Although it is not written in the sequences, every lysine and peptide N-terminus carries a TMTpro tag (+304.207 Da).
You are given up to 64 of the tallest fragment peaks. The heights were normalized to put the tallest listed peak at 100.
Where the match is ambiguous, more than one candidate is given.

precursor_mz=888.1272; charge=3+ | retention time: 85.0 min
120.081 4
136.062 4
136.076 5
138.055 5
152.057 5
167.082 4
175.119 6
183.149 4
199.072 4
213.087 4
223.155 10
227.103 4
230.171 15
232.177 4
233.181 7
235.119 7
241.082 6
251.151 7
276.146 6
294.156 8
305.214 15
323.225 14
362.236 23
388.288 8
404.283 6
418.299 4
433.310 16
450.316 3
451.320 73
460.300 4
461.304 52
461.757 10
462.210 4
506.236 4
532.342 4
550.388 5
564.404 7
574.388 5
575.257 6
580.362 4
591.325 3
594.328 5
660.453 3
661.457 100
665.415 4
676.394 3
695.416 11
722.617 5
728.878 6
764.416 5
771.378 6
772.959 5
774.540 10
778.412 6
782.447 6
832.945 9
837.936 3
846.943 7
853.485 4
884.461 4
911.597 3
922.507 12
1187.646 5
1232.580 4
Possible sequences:
1. GVPHSAS[Phospho]PVS[Phospho]PDGVHIPLK (0.99)
PTMs: phosphorylation on S7 and phosphorylation on S10; Chemical formula: C101[13C]14H188N26[15N]4O37P2; Calculated monoisotopic mass: 2661.3578 Da; Mass error: +0.7 ppm; Explained intensity: 64%; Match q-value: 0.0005; Measured neutral mass: 2661.360 Da
Peak assignments: 451.320 y1, 564.404 y2, 661.457 y3, 774.540 y4, 911.597 y5, 362.236 b1, 461.304 b2, 695.416 b4, 782.447 b5, 853.485 b6, 764.416 y11-H2O(2+), 772.959 y12-H3PO4(2+), 922.507 b7-H3PO4, 461.757 b7-H3PO4(2+), 433.310 a2, 213.087 internal-PD, 223.155 internal-HI-CO, 235.119 internal-PH, 251.151 internal-HI, 294.156 internal-GVH, 506.236 internal-PDGVH, 305.214 intact tag

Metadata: The sample under study is from Mus musculus. Recorded for this sample: run type: fraction series; material: leukemia cells from xenograft; health: CRLF2-rearranged Ph-like B-cell acute lymphoblastic leukemia; treatment: ruxolitinib in vivo; extract: TiO2 phosphopeptide enrichment; mixed channels: ruxolitinib 0, 3, 7, 28, 56 days in two xenograft models; fraction: 9. Protease used: trypsin. MS/MS on Q Exactive HF, fragmentation by HCD.